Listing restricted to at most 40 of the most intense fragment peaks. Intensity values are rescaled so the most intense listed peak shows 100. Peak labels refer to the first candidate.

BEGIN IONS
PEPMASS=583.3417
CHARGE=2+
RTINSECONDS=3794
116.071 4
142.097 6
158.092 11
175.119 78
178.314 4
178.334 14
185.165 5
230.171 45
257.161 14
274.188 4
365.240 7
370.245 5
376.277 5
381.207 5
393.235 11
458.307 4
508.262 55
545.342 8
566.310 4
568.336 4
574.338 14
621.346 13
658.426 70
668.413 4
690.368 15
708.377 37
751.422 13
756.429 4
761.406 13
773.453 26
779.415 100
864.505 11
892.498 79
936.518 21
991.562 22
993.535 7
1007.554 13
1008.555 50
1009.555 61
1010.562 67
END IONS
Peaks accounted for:
ion	m/z
y_1 +R	175.12
y_2 +V	274.19
y_4 +AL	458.31
y_5 +S	545.34
y_6 +L	658.43
y_7 +D	773.45
b_1 +[TMT6plex]-Y	393.24
b_2 +D	508.26
b_3 +L	621.35
b_4 +S	708.38
b_5 +A	779.42
b_6 +L	892.50
b_7 +V	991.56
y_1-17	158.09
y_2-17	257.16
y_3-17	370.25
y_7-17	756.43
b_4-18	690.37
b_5-18	761.41
a_1	365.24
a_5	751.42
a_6	864.51
prec-18^2	574.34
cleaved tag	230.17
Candidates: {"[TMT6plex]-YDLSALVR": "almost certain"}
Modified residues: a TMT 6/10/11-plex tag on the N-terminus
Molecular formula: C50[13C]4H89N12[15N]O15
Calculated mass: 1164.6706 Da
Precursor mass error: -1.5 ppm
Intensity explained: 71%
Cleavages seen: 7 of 7
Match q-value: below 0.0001
Protein: Cation-independent mannose-6-phosphate receptor (IGF2R, P11717)
Organism: Homo sapiens
Precursor neutral mass: 1164.669 Da

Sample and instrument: The sample analysed here came from Homo sapiens. Recorded for this sample: material: cultured cells. Digest: trypsin. Fragmentation: HCD; instrument: Orbitrap Fusion Lumos.